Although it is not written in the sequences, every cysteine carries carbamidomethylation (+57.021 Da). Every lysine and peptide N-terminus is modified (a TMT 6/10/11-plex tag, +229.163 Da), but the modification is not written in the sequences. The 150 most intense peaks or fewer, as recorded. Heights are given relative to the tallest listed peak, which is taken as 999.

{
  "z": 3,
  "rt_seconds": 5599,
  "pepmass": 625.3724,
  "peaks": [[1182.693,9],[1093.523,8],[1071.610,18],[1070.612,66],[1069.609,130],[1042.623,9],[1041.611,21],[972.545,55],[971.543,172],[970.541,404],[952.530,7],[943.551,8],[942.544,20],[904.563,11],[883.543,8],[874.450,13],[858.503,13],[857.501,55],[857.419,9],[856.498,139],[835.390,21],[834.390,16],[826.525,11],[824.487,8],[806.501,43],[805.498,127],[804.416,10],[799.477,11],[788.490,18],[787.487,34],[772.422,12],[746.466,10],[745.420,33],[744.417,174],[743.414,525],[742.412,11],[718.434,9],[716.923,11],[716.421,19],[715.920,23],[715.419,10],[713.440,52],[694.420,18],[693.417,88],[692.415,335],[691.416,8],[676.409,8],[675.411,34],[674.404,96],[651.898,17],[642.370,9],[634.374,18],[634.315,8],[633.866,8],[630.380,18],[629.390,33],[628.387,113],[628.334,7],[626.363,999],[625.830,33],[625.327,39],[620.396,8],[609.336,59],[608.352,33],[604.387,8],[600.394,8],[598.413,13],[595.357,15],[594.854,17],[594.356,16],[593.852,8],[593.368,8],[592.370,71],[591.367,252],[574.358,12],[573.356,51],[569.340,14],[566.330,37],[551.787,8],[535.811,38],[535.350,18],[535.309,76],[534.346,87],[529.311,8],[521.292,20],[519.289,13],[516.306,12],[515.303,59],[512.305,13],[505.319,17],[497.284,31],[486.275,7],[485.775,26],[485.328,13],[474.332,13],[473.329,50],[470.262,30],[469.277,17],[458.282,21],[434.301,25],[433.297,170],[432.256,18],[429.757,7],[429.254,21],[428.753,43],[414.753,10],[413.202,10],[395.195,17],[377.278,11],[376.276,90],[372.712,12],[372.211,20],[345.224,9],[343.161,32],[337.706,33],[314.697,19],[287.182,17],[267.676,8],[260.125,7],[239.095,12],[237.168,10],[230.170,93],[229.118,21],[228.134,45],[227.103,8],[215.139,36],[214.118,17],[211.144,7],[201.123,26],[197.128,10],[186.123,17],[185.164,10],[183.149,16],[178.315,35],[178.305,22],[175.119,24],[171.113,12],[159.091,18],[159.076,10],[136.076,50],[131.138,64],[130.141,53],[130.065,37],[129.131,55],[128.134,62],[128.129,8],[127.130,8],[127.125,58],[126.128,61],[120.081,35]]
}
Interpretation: DLGIDINVITGTGK, firm, 99%
Elemental formula: C77[13C]8H146N18[15N]2O26
Calculated mass: 1873.0926 Da
Matched intensity: 64%
Bonds covered: 12 of 13
Neutral mass: 1873.095 Da
Order not fixed by the main ion series: D1-L2
What each peak is:
b(5): 743.41
b(7): 970.54
y(5): 692.42
y(4): 591.37
b(5) iso1: 744.42
b(7) iso1: 971.54
y(2): 433.30
b(6): 856.50
b(8): 1069.61
y(6): 805.50
b(4): 628.39
y(5)-H2O: 674.40
tag ion: 230.17
y(1): 376.28
y(5) iso1: 693.42
y(3): 534.35
y(4) iso1: 592.37
b(8) iso1: 1070.61
reporter ion: 131.14
reporter ion: 128.13
reporter ion: 126.13
b(3): 515.30
reporter ion: 127.13
reporter ion: 129.13
b(7) iso2: 972.55
b(6) iso1: 857.50
reporter ion: 130.14
y(4)-H2O: 573.36
internal IN: 228.13
y(6) iso1: 806.50
internal IT: 215.14
y(6)-H2O: 787.49
y(5)-H2O iso1: 675.41
b(4) iso1: 629.39
y(5)-H2O^2: 337.71
b(5) iso2: 745.42
internal DIN: 343.16
internal ID-CO: 201.12
y(2) iso1: 434.30
b(2): 458.28
a(8): 1041.61
internal ID: 229.12
a(7): 942.54
y(5) iso2: 694.42
b(8) iso2: 1071.61
y(3) iso1: 535.35
y(6)-H2O iso1: 788.49
internal NV-CO: 186.12
y(4)-H2O^2: 287.18
internal NV: 214.12
b(6) iso2: 858.50
y(4)-H2O iso1: 574.36
b(3) iso1: 516.31
internal LG: 171.11
y(1) iso1: 377.28
y(7): 904.56
a(5): 715.42
internal TG: 159.08
internal IT-H2O: 197.13
a(8) iso1: 1042.62
b(9): 1182.69
a(7) iso1: 943.55
a(4): 600.39
y(3)^2: 267.68
y(4) iso2: 593.37
reporter ion: 127.13
reporter ion: 128.13
y(5)-H2O iso2: 676.41
internal TGT: 260.13
b(7)-H2O: 952.53

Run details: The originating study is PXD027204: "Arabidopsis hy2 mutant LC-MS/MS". This sample is of Arabidopsis thaliana origin. Experimental condition: strain: Col-4; material: seedlings; genotype: wild type; medium: half-strength Murashige and Skoog, 1% sucrose, agar; fraction: 5. For digestion, trypsin was used. Spectra were recorded on Orbitrap Fusion Lumos using HCD fragmentation.